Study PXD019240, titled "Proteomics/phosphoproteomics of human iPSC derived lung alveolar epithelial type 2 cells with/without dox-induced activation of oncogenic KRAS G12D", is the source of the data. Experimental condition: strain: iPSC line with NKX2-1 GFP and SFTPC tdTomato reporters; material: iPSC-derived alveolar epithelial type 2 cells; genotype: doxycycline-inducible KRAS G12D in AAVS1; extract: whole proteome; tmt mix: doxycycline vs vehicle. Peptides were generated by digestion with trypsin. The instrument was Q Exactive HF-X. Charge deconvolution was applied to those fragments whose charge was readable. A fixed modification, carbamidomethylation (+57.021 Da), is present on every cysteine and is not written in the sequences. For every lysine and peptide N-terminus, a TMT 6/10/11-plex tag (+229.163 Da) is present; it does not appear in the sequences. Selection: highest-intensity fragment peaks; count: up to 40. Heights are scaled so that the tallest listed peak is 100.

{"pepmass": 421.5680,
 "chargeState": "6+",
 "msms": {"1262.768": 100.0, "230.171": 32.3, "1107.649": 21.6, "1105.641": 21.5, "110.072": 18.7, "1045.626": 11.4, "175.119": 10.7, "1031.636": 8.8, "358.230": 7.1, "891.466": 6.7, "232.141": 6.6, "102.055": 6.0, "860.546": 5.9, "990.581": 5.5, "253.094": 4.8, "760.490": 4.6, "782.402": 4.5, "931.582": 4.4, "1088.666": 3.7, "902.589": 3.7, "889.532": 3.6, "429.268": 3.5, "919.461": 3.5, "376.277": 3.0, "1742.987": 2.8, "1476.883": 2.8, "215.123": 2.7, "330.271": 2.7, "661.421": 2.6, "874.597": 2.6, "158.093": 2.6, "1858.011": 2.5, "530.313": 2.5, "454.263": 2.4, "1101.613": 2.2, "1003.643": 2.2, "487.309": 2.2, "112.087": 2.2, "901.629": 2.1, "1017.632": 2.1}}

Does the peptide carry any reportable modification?
None to report.

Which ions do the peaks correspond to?
y1 +R 175.119; y3 +KE 661.421; y4 +V 760.490; y5 +E 889.532; y6 +T 990.581; y8 +KE 1476.883; y10 +HE 1742.987; y11 +D 1858.011; b1 +Q 358.230; b2 +A 429.268; b3 +T 530.313; b5 +HD 782.402; b6 +H 919.461; y1-NH3 158.093; y7-H2O 1101.613; a6 891.466; immonium E 102.055; immonium H 110.072; immonium R-NH3 112.087; whole tag 230.171

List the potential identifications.
QATHDHEKETEVKER - firm, 99%

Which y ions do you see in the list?
y1, y3, y4, y5, y6, y8, y10 and y11.